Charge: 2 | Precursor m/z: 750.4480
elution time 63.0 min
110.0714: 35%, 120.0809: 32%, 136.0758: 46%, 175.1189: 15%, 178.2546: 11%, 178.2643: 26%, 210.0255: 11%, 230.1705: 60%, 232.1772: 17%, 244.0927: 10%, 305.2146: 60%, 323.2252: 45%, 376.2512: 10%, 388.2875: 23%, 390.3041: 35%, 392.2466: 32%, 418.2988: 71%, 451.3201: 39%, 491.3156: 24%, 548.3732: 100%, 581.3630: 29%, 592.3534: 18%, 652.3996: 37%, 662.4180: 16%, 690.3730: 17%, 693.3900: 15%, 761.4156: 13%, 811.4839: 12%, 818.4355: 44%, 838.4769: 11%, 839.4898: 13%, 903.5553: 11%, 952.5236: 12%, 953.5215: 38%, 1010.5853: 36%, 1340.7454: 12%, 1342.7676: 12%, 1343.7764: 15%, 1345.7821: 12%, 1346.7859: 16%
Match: (+304.21)-LYAWNPK(+304.21) [99%]
Elemental formula: C60[13C]14H112N12[15N]4O16 | Error: +1.4 ppm | Share of listed intensity explained: 42% | Protein's organism: Mus musculus | Precursor neutral mass: 1498.881 Da
Fragment matches:
ion	m/z
imm. Y	136.0758
cleaved tag	305.2146
a1+	390.3041
b1+	418.2988
y1+	451.3201
y2+	548.3732
b2+	581.3630
b3+	652.3996
y3+	662.4180
b4+	838.4769
b5+	952.5236

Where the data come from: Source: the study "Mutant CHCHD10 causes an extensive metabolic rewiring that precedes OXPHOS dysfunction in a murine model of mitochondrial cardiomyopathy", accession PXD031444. Sample: Mus musculus. The sample: material: heart. Enzyme used for proteolysis: trypsin. Spectra from Orbitrap Fusion Lumos, fragmentation method HCD.